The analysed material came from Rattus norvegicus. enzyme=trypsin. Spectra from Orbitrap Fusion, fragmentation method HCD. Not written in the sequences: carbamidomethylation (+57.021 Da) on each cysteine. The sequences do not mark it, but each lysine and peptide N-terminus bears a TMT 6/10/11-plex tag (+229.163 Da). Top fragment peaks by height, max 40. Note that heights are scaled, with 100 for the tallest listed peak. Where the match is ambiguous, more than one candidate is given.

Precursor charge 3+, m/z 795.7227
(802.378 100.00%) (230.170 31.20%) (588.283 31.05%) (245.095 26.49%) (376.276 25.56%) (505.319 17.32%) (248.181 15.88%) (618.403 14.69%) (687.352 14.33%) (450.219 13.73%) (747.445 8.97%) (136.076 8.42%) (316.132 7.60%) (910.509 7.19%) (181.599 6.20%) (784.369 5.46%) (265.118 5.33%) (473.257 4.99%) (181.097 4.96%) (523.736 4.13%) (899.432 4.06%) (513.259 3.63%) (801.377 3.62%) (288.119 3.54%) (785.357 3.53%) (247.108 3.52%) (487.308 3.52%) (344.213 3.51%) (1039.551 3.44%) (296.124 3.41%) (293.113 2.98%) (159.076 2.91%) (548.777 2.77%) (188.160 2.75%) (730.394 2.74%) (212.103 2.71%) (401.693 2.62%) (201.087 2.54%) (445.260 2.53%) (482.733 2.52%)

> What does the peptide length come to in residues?
The peptide is 17 residues long.

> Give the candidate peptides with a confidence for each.
NEDVDPM(ox)AASAEYELEK
Posterior probability: 0.99
Other possibilities: nothing close

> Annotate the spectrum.
136.076	Y immonium
159.076	int(AS)
201.087	int(AE)
230.170	cleaved tag
245.095	int(PM(ox))
265.118	int(EY-28)
288.119	int(SAE)
293.113	int(EY)
316.132	int(PM(ox)A)
344.213	b1
376.276	y1
445.260	a2
473.257	b2
487.308	y2-18
505.319	y2
588.283	b3
618.403	y3
687.352	b4
747.445	y4
784.369	b5-18
785.357	b5-17
802.378	b5
899.432	b6
910.509	y5
1039.551	y6

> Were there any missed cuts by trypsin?
Missed sites: 0.

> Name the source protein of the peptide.
Neurabin-2 (Ppp1r9b, O35274), residues 471 to 487.